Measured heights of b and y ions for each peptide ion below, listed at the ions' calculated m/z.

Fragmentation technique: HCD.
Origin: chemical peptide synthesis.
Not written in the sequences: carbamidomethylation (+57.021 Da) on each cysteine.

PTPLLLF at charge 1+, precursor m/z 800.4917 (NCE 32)
(635.413 50) = b6
(602.391 52) = y5
(522.329 100) = b5
(409.245 95) = b4
(392.254 11) = y3
(296.160 22) = b3
(279.170 3) = y2
(199.108 34) = b2
(166.086 8) = y1

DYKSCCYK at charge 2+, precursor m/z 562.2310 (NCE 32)
(977.349 2) = b7
(845.364 41) = y6
(814.286 3) = b6
(717.269 100) = y5
(654.255 2) = b5
(630.237 13) = y4
(504.717 52) = y7++
(494.225 3) = b4
(470.207 10) = y3
(423.186 48) = y6++
(407.193 1) = b3
(310.176 8) = y2
(279.098 3) = b2
(147.113 10) = y1

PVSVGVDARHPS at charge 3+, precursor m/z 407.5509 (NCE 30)
(1024.517 4) = y10
(937.485 6) = y9
(881.484 4) = b9
(838.417 67) = y8
(781.395 7) = y7
(682.327 39) = y6
(654.346 3) = b7
(567.300 30) = y5
(562.296 12) = y11++
(539.319 2) = b6
(512.762 40) = y10++
(509.775 8) = b10++
(496.263 8) = y4
(469.246 23) = y9++
(441.246 4) = b9++
(440.250 4) = b5
(419.712 26) = y8++
(391.201 8) = y7++
(383.229 2) = b4
(341.667 2) = y6++
(340.162 3) = y3
(284.160 46) = b3
(203.103 100) = y2
(197.128 29) = b2
(106.050 6) = y1

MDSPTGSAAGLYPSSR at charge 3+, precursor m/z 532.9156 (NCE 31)
(988.440 7) = b11
(875.356 8) = b10
(850.442 3) = y8
(779.405 14) = y7
(747.298 2) = b8
(722.383 5) = y6
(609.299 37) = y5
(533.270 23) = y11++
(446.236 100) = y4
(349.183 11) = y3
(305.153 8) = y5++
(262.151 2) = y2
(247.075 2) = b2
(223.622 21) = y4++
(175.119 5) = y1

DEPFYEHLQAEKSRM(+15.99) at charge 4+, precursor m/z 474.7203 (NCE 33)
(978.504 15) = y8
(865.420 28) = y7
(777.872 71) = y12++
(737.361 42) = y6
(704.338 100) = y11++
(666.324 21) = y5
(622.806 49) = y10++
(558.285 58) = y9++
(551.268 77) = y13+++
(518.917 42) = y12+++
(489.755 30) = y8++
(469.894 19) = y11+++
(433.213 10) = y7++
(409.186 28) = y3
(372.526 4) = y9+++
(369.184 7) = y6++
(322.154 5) = y2
(245.077 69) = b2
(166.053 81) = y1